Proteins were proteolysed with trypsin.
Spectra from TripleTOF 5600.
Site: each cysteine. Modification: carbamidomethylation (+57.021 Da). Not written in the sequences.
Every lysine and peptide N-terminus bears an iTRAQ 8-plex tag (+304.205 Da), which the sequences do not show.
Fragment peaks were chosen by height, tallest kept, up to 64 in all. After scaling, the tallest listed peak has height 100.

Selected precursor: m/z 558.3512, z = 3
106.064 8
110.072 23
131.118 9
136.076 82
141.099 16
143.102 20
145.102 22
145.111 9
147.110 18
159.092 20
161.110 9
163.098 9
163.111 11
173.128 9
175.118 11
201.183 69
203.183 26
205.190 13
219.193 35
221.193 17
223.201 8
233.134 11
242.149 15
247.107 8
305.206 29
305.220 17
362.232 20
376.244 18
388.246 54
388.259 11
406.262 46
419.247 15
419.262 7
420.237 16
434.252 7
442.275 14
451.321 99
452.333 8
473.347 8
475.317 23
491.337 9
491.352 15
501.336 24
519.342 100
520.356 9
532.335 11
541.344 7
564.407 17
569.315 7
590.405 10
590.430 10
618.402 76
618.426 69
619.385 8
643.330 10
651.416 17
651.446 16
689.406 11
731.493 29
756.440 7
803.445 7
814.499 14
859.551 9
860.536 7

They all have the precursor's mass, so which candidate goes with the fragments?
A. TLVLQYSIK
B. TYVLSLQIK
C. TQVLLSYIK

The answer is A.

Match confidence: very strong
Annotation: imm(Y) = 136.076; b_1+ = 406.262; y_1+ = 451.321; a_2+ = 491.352; b_2-H2O+ = 501.336; b_2+ = 519.342; y_2+ = 564.407; b_3+ = 618.402; y_3+ = 651.446; b_4+ = 731.493; y_4+ = 814.499; b_5+ = 859.551